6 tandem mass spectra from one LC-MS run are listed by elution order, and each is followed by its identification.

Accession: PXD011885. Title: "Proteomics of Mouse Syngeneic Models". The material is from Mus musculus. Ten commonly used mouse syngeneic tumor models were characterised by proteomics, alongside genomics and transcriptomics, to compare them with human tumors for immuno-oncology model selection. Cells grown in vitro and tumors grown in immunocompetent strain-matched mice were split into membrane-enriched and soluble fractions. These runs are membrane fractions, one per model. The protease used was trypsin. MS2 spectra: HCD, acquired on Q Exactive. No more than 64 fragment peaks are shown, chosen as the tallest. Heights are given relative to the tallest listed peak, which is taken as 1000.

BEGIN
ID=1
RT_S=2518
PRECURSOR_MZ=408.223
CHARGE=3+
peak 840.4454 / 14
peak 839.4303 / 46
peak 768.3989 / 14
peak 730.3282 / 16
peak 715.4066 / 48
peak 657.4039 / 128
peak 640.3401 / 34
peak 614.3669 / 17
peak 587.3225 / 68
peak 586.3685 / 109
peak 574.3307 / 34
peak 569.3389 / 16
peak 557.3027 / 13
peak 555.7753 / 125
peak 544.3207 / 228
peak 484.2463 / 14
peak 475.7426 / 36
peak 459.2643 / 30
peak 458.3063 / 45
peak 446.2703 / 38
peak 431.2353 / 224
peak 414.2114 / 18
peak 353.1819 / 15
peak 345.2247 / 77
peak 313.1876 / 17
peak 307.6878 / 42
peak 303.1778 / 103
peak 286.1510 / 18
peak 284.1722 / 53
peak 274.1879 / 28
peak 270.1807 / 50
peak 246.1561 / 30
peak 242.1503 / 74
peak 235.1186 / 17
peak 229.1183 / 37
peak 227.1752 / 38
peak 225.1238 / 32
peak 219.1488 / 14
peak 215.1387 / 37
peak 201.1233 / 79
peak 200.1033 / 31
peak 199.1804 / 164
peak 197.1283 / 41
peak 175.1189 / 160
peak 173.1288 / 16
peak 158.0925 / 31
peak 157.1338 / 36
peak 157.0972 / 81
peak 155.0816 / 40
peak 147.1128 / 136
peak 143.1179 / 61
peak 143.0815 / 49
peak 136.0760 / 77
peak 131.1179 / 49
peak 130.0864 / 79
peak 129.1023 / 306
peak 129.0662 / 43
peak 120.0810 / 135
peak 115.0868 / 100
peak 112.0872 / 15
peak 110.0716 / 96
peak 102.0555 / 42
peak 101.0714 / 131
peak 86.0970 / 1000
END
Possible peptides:
1. AALQAQLQDHK | 99%
PTMs: none | Order taken from the database: L7-Q8
Assigned peaks: Imm-L/I (86.0970); y1-H2O (129.1023); y1 (147.1128); Imm-Q (101.0714); a2 (115.0868); Imm-H (110.0716); y1-NH3 (130.0864); y2 (284.1722); b2 (143.0815); y7 (839.4303); y8-NH3 2+ (475.7426); y5 (640.3401); y3 2+ (200.1033); internal-ALQ (313.1876); y8 2+ (484.2463); y6 (768.3989)

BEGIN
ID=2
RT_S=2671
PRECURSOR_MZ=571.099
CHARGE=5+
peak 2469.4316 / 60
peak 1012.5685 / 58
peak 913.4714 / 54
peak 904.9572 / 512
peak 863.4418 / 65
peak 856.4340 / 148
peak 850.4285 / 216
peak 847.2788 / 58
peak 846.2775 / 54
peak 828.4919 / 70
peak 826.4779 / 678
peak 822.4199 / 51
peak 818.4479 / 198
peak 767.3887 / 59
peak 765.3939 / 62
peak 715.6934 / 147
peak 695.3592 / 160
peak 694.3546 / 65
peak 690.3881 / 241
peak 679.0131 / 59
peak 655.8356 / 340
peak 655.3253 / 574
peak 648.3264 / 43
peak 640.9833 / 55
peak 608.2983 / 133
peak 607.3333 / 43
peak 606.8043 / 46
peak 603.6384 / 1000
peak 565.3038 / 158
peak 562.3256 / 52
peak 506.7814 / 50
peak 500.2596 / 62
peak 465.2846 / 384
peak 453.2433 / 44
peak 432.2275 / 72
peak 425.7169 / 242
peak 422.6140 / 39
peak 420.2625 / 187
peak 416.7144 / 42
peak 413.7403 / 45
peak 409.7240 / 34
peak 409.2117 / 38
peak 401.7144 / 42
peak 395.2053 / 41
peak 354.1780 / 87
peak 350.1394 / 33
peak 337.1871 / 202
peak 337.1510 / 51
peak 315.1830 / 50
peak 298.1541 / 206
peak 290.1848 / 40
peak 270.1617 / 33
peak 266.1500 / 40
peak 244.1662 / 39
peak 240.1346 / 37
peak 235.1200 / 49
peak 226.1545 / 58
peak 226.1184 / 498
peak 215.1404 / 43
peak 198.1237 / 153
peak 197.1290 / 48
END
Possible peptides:
1. KPPAAPQQPQPPAPHPPQHPQNQAHR | 90%
PTMs: none | Order taken from the database: K1-P2, P3-A5, P9-Q10, P12-H15, P17-H19, P20-R26
Assigned peaks: y16 3+ (603.6384); y11 2+ (655.3253); y16 2+ (904.9572); internal-PQ (226.1184); b5 (465.2846); y7 2+ (425.7169); b7 (690.3881); y7 (850.4285); b7-NH3 2+ (337.1871); b8 (818.4479); internal-PQ-CO (198.1237); y15 2+ (856.4340); y5-NH3 (608.2983); internal-PQQ (354.1780); internal-PPAPH (500.2596); b2 (226.1545); b6 (562.3256); internal-PH (235.1200); y10 2+ (606.8043); internal-PPA (266.1500); internal-PAA (240.1346); b8 2+ (409.7240)

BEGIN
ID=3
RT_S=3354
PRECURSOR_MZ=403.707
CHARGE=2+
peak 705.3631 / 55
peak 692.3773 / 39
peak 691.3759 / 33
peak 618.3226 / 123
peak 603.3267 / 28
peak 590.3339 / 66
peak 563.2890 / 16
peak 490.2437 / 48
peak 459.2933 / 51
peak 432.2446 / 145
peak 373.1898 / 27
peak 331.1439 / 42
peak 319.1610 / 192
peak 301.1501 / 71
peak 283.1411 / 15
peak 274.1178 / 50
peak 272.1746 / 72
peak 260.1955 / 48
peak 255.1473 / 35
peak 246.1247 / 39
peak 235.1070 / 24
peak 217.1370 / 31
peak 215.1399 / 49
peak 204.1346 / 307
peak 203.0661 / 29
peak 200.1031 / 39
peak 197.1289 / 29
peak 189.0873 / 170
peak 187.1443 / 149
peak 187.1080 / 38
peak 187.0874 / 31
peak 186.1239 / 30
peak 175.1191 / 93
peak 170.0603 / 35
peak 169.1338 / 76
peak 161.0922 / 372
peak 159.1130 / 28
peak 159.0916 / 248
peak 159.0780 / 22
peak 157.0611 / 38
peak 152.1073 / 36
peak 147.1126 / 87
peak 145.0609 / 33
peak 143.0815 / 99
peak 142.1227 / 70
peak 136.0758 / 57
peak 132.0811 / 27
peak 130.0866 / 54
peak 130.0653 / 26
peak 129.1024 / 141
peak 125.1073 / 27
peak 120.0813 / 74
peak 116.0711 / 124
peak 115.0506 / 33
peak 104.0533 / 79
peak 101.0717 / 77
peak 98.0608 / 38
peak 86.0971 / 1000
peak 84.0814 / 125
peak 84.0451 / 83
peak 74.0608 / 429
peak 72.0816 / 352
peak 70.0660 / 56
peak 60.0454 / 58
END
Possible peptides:
1. TSWLDGK | 99%
PTMs: none | Order taken from the database: none
Assigned peaks: Imm-L/I (86.0971); a1 (74.0608); a2 (161.0922); y2 (204.1346); Imm-W (159.0916); y3 (319.1610); b2 (189.0873); y4 (432.2446); y1-H2O (129.1024); Imm-K-NH3 (84.0814); y5 (618.3226); y1 (147.1126); y3-H2O (301.1501); Imm-S (60.0454); y6 (705.3631); y1-NH3 (130.0866); internal-SW (274.1178); internal-SW-CO (246.1247); y2-NH3 (187.1080); y2-H2O (186.1239)

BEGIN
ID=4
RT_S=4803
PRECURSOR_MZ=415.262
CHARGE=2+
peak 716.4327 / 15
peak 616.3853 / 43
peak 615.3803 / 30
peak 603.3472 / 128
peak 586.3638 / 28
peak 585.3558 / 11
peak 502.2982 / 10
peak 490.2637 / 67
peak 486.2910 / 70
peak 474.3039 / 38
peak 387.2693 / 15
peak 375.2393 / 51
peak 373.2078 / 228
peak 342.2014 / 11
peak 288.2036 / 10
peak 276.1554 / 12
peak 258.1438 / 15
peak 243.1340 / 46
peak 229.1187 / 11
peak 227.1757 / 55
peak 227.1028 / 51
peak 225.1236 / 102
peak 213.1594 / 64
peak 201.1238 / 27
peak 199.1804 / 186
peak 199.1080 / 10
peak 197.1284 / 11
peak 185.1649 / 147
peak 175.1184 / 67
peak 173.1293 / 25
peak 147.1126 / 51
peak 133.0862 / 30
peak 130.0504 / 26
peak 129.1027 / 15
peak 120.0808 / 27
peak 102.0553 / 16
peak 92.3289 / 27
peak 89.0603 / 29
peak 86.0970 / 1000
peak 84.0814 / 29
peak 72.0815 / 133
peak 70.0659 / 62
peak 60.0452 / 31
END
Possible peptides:
1. LLIDSLR | 85%
2. LLLDSIR | 10%
PTMs: none | Order taken from the database: none
Assigned peaks for the leading candidate: Imm-L/I (86.0970); a2 (199.1804); y5 (603.3472); y1 (175.1184); y4 (490.2637); b2 (227.1757); y3 (375.2393); Imm-S (60.0452); internal-SL (201.1238); internal-SL-CO (173.1293); y6 (716.4327); internal-ID (229.1187); internal-LID (342.2014); y2 (288.2036)

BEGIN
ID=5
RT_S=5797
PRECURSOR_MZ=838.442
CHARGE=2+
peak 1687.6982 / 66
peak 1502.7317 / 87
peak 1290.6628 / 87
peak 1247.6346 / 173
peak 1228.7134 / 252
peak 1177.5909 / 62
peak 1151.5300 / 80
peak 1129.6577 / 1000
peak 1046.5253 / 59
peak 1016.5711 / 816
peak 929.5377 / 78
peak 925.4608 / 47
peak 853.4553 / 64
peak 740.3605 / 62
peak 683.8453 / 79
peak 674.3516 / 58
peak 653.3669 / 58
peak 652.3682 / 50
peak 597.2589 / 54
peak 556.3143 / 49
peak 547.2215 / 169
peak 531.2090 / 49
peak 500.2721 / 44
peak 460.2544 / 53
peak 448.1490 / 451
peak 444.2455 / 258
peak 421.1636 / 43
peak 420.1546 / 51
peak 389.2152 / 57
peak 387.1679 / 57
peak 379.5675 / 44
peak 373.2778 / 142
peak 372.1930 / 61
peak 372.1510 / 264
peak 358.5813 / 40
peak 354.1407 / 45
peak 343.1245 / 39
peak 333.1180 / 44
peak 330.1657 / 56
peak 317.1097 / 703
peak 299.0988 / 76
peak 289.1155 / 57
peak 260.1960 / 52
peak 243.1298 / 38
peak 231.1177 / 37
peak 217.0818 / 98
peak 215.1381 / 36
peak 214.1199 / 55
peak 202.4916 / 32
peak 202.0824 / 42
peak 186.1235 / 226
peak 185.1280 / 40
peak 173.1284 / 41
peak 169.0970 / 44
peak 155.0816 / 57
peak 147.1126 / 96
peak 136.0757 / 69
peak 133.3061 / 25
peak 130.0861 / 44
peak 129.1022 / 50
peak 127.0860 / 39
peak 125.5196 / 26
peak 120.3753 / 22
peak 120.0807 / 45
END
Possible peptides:
1. DSNMVLSNSNQLLLK | 99%
PTMs: none | Order taken from the database: D1-N3, N8-L12
Assigned peaks: y10 (1129.6577); y9 (1016.5711); b3 (317.1097); b4 (448.1490); y11 (1228.7134); b5 (547.2215); y3 (373.2778); y1 (147.1126); y8 (929.5377); b3-H2O (299.0988); a3 (289.1155); y2 (260.1960); a4 (420.1546); y1-H2O (129.1022); y1-NH3 (130.0861); y9-NH3 2+ (500.2721); internal-SN (202.0824); internal-MV (231.1177)

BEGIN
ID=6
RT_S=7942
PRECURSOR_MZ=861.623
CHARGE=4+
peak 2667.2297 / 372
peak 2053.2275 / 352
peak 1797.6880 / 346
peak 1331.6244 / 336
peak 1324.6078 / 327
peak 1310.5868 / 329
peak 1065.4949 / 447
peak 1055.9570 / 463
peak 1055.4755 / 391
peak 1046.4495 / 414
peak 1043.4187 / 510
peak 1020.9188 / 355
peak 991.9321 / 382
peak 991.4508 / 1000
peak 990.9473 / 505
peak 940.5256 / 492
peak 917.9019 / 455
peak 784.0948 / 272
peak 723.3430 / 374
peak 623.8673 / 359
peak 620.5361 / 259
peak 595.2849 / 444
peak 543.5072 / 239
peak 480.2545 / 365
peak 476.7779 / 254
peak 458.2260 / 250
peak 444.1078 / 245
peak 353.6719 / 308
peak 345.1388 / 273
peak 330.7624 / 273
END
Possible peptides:
1. LSGAEPDDEEYQEFEEMLEHAEAAQDFASR | 90%
PTMs: none | Order taken from the database: L1-E5, P6-E10, Y11-Q12, F14-H20, A21-A24, F27-R30
Assigned peaks: y17 2+ isotope (991.4508); b10 (1043.4187); y17 2+ (990.9473); y10 (1065.4949); y5 (595.2849); y18-H2O 2+ (1046.4495); y18 2+ (1055.4755); y6 (723.3430); y4 (480.2545); internal-SGAE (345.1388); b5 (458.2260)